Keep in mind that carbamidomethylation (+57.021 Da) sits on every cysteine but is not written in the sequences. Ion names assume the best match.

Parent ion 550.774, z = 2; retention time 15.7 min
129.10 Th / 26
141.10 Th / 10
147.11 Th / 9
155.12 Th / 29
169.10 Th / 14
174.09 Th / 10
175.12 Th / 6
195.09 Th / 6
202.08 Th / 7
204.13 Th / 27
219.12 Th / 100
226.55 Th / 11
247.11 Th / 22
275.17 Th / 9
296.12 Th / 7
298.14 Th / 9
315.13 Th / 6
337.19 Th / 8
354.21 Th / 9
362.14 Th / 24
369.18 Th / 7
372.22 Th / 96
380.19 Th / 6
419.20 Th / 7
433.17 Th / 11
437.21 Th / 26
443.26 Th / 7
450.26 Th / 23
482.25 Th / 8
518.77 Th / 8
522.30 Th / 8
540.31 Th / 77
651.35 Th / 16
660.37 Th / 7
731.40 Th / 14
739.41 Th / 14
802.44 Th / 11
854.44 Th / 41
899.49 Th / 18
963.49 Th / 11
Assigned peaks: y_1-H2O = 129.10, int. PA-CO = 141.10, y_1 = 147.11, int. PA = 169.10, y_2 = 204.13, a_2 = 219.12, b_2 = 247.11, y_3 = 275.17, b_3-CH4SO = 298.14, int. DAQ = 315.13, int. PAPA = 337.19, y_4-H2O = 354.21, b_3 = 362.14, b_4-CH4SO = 369.18, y_4 = 372.22, b_4 = 433.17, y_5 = 443.26, precursor-CH4SO^2 = 518.77, y_6 = 540.31, y_7-NH3 = 651.35, y_8 = 739.41, y_9 = 854.44
Peptide call: M(ox)VDAQPAPAGK 99%
Modified residues: oxidation on M1; Share of listed intensity explained: 72%; Bonds covered: 9 of 10; Precursor neutral mass: 1099.533 Da

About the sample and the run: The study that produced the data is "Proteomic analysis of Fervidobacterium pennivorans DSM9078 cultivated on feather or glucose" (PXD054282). Sample source (organism): Fervidobacterium pennivorans DSM 9078. Conditions of this sample: strain: DSM 9078; genome: CP003260. The digest was prepared with trypsin. Spectra were acquired on Orbitrap Exploris 480.